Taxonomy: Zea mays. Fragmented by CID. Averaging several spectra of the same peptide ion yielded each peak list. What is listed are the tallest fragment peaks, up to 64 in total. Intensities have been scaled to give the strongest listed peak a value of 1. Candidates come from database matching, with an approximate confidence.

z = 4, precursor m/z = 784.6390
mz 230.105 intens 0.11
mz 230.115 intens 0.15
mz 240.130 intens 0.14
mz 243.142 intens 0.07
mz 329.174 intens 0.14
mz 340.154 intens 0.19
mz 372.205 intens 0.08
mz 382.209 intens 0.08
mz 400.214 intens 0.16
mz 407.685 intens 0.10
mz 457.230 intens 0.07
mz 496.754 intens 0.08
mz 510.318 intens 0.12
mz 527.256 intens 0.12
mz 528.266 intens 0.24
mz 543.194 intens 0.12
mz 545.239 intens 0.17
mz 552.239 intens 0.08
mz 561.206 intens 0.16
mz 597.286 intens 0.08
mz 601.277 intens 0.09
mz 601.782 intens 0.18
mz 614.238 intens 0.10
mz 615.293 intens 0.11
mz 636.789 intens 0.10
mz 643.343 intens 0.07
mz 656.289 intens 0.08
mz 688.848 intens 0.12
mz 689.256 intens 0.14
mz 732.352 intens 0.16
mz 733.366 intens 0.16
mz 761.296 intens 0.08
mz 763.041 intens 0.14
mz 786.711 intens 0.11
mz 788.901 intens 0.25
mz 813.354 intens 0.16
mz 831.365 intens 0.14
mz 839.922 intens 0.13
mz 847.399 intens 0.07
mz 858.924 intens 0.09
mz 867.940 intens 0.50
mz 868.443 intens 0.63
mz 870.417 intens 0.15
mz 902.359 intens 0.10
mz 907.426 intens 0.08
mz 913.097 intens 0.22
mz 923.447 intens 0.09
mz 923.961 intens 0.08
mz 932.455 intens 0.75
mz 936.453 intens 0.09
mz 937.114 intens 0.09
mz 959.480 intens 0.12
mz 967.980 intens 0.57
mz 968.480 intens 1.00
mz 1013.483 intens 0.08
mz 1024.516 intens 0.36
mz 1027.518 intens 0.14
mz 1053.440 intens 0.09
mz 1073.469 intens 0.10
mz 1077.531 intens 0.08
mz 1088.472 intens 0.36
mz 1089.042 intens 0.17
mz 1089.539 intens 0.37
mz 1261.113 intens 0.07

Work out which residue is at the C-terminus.
Arginine, symbol R.

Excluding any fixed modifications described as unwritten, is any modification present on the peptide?
None to report.

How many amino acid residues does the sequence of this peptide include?
It contains 30 residues.

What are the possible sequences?
VSAAAGASSEQELAEGTLSWLSHDLDHVVR, almost certain, 99%

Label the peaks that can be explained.
968.480 y(17)^2+ isotope, 932.455 y(16)^2+, 868.443 y(15)^2+ isotope, 967.980 y(17)^2+, 867.940 y(15)^2+, 1089.539 y(19)^2+ isotope, 1088.472 b(12), 1024.516 y(18)^2+, 788.901 y(13)^2+, 528.266 b(7), 1089.042 y(19)^2+, 400.214 b(5), 813.354 b(10)-H2O, 732.352 y(12)^2+, 230.115 int. SAA, 329.174 b(4), 831.365 b(10), 240.130 b(3)-H2O, 959.480 y(17)-NH3^2+, 688.848 y(11)^2+, 510.318 y(4), 615.293 b(8), 936.453 y(26)^3+, 858.924 y(15)-H2O^2+, 923.447 y(16)-H2O^2+, 382.209 b(5)-H2O, 1077.531 y(9), 923.961 y(16)-NH3^2+, 597.286 b(8)-H2O, 1261.113 y(22)^2+, 457.230 b(6)

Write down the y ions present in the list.
y4, y9, y11, y12, y13, y15, y16, y17, y18, y19, y22 and y26.

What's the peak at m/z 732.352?
m/z 732.352 represents y(12)^2+, namely the last 12 residues (SWLSHDLDHVVR), charge 2+.